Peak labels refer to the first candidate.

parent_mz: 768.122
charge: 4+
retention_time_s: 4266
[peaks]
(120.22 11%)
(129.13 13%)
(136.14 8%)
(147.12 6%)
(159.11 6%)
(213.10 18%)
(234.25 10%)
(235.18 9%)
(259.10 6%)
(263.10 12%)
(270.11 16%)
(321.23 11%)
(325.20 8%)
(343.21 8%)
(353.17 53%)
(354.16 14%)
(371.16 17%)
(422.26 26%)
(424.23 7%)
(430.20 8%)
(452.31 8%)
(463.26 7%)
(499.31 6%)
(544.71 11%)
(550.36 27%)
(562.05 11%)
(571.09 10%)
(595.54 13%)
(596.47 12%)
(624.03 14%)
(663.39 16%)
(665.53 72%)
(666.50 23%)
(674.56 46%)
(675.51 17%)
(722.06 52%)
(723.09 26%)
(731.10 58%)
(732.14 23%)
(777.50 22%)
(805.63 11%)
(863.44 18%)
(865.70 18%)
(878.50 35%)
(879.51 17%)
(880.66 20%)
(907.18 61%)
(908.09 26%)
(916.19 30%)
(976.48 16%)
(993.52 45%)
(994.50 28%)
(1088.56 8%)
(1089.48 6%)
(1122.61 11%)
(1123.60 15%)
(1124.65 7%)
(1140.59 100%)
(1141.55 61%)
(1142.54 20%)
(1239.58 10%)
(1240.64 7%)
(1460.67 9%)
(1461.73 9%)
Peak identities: 147.12 (y_1), 234.25 (y_2), 321.23 (y_3), 422.26 (y_4), 550.36 (y_5), 663.39 (y_6), 777.50 (y_7), 878.50 (y_8), 993.52 (y_9), 1140.59 (y_10), 571.09 (y_10++), 1239.58 (y_11), 805.63 (y_15++), 499.31 (b_5), 463.26 (b_8++), 1088.56 (b_9), 544.71 (b_9++), 595.54 (b_10++), 624.03 (b_11++), 674.56 (b_12++), 1460.67 (b_13), 731.10 (b_13++), 865.70 (b_16++), 916.19 (b_17++), 129.13 (y_1-H2O), 976.48 (y_9-NH3), 1122.61 (y_10-H2O), 1123.60 (y_10-NH3), 907.18 (b_17-H2O++), 120.22 (imm(F)), 136.14 (imm(Y)), 159.11 (imm(W)), 879.51 (y_8 M+1), 994.50 (y_9 M+1), 1089.48 (b_9 M+1), 1124.65 (y_10-NH3 M+1), 1141.55 (y_10 M+1), 1240.64 (y_11 M+1)
First choice: KGDVVHCWYTGTLPDGTVFDTNIQTSSK (0.99)
Modified residues: none
Chemical formula: C135H205N35O45S
Theoretical neutral mass: 3068.4550 Da
Intensity explained: 61%
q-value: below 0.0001
Source protein: Peptidyl-prolyl cis-trans isomerase FKBP3 (Fkbp3, Q62446)
Position in protein: 127-154
Protein's organism: Mus musculus
Precursor neutral mass: 3068.459 Da
Residues whose order the peaks leave open: K1-V5, H6-W8, P14-G16

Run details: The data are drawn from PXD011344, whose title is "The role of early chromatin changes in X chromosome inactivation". The origin of the sample is Mus musculus. Sample details: strain: TX1072 female embryonic stem cell line or derived clone; material: embryonic stem cell nuclear extract; extract: anti-FLAG immunoprecipitation, on-bead digest. The sample was digested using trypsin. MS2 spectra: HCD, acquired on Orbitrap Fusion. Fragment masses are of low resolution, good to about 0.5 m/z.